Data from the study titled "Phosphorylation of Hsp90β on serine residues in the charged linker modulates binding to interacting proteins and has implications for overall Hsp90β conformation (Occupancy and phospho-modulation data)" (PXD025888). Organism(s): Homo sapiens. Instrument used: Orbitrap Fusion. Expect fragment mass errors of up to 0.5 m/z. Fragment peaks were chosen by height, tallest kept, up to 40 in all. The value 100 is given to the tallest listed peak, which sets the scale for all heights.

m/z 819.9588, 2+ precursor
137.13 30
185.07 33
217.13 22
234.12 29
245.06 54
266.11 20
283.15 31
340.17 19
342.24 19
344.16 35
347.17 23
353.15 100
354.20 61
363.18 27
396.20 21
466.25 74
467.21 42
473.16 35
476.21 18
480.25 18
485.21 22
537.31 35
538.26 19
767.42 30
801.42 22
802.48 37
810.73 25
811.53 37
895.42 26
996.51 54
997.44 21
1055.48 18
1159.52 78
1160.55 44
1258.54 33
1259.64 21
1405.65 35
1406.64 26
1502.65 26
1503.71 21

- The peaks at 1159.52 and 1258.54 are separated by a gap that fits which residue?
  The observed gap, 99.02, agrees with the residue mass of valine (V), 99.07.

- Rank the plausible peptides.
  {"K[Label:13C(6)15N(2)]PFVYTQGQAVLNR[Label:13C(6)15N(4)]": "99%"}

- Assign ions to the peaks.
  185.07	y1
767.42	y7
895.42	y8
996.51	y9
1159.52	y10
1258.54	y11
1405.65	y12
1502.65	y13
234.12	b2
480.25	b4
217.13	b2-17
363.18	b3-18
353.15	a3
810.73	precursor-18(2+)
997.44	y9 13C
1160.55	y10 13C
1259.64	y11 13C
1406.64	y12 13C
1503.71	y13 13C

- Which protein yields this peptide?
  Aminopeptidase B (RNPEP, Q9H4A4), residues 163 to 176.

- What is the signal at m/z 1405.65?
  For m/z 1405.65, the assignment is y12: the last 12 residues (FVYTQGQAVLNR), charge 1+.

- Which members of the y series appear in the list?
  y1, y7, y8, y9, y10, y11, y12 and y13.

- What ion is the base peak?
  It is a3 at m/z 353.15: the first 3 residues (KPF), charge 1+, minus CO.